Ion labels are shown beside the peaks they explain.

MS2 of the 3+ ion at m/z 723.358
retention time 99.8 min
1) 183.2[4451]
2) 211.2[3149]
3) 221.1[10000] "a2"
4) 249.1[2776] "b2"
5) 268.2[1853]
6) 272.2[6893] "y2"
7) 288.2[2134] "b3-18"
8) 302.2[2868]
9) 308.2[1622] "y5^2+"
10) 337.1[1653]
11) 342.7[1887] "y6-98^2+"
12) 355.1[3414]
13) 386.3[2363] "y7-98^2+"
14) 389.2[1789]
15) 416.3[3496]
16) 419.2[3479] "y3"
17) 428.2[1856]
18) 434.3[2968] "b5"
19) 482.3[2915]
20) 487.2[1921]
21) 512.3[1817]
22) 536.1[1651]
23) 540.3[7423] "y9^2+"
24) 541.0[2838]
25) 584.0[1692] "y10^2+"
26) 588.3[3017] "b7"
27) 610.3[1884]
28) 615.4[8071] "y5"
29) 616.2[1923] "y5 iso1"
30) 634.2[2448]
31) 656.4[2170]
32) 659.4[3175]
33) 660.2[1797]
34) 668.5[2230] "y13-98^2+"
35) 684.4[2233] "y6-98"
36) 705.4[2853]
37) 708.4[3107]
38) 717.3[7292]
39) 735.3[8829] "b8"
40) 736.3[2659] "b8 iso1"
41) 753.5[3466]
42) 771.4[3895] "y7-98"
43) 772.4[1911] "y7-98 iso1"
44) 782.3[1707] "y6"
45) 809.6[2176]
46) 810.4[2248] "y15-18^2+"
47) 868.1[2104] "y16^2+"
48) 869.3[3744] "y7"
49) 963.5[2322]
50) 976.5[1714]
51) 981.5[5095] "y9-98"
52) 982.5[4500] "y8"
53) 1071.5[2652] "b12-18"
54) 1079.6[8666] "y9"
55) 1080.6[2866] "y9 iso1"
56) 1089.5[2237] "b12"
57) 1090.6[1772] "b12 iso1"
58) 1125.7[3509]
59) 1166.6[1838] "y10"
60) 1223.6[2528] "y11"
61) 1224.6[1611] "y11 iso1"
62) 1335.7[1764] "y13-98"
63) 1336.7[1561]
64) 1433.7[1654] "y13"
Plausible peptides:
1. TFGGAPGFPLGSPLSS[Phospho]PVFPR (prob. 0.99)
Modifications: phosphorylation on S16 | Chemical formula: C99H147N24O29P | Theoretical neutral mass: 2167.0503 Da | Bond coverage: 13 of 20 | Species: Homo sapiens | Measured neutral mass: 2167.052 Da | Residues the ladder does not order: T1-F2, G3-A5, P6-G7, P9-L10, P17-V18, P20-R21

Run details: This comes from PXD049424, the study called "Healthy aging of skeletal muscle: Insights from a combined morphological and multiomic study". Biological source: Homo sapiens. The sample: material: skeletal muscle biopsy; clinical group: healthy (no neuromuscular disorder); extract: whole tissue protein lysate, tryptic digest. The peptides result from digestion with trypsin. Fragmentation was carried out by HCD, with Orbitrap Fusion Lumos as the instrument. Expect fragment mass errors of up to 0.5 m/z.